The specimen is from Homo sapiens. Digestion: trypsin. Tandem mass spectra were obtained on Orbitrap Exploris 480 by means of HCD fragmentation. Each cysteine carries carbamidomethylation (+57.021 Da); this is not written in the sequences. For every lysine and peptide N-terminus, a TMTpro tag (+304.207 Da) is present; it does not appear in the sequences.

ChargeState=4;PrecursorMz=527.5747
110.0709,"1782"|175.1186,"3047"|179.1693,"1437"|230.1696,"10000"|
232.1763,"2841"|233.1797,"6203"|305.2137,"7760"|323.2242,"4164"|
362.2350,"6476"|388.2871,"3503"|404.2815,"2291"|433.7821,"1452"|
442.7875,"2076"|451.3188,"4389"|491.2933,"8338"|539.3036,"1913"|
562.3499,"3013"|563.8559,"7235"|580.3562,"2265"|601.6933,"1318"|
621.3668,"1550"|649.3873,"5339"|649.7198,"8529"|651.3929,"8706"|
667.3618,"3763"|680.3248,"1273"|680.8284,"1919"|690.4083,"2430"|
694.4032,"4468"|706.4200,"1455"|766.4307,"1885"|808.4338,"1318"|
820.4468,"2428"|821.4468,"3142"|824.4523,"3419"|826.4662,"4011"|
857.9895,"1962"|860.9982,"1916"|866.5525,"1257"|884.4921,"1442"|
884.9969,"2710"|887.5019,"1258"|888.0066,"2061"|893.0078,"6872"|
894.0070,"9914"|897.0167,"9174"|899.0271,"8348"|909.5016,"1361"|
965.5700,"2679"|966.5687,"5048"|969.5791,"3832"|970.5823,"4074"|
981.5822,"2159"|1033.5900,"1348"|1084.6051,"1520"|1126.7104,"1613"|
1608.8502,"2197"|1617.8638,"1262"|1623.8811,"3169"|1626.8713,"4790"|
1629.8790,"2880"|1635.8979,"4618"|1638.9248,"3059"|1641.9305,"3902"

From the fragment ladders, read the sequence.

The precursor ion (m/z 527.5747, charge 4+) has a neutral mass of 2106.270 Da.

y series, C-terminal residue first, counted from water plus a proton (19.018):
y1 451.3188: +432.3010 = K(+304.21)
y2 580.3562: +129.0374 = E
y3 694.4032: +114.0470 = N
y4 1126.7104: +432.3072 = K(+304.21)
The last y ion falls 980.57 short of MH+, which corresponds to a stretch of undetermined residues

b series, read from the N-terminus, beginning at a proton (1.007):
b2 866.5525: +865.5452 = possibly E + K(+304.21), after taking off the terminal +304.21
b3 981.5822: +115.0297 = perhaps D

Result: [865.5452][115.0297]KNEK, incomplete where a mass is shown.

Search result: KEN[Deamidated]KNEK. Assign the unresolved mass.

[TMTpro]-K[TMTpro]E weighs 865.552, for the gap of 865.5452.
N[Deamidated] weighs 115.027, for the gap of 115.0297.
Whole peptide: calculated 2106.279 Da, measured 2106.270.

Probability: 0.98
Identified fragments: y1 +K 451.3188 | y2 +E 580.3562 | y3 +N 694.4032 | y4 +K 1126.7104 | y4^2 563.8559 | y5^2 +N[Deamidated] 621.3668 | b2 +KE 866.5525 | b2^2 433.7821 | b3 +N[Deamidated] 981.5822 | b3^2 491.2933 | y2-18 562.3499 | intact tag 305.2137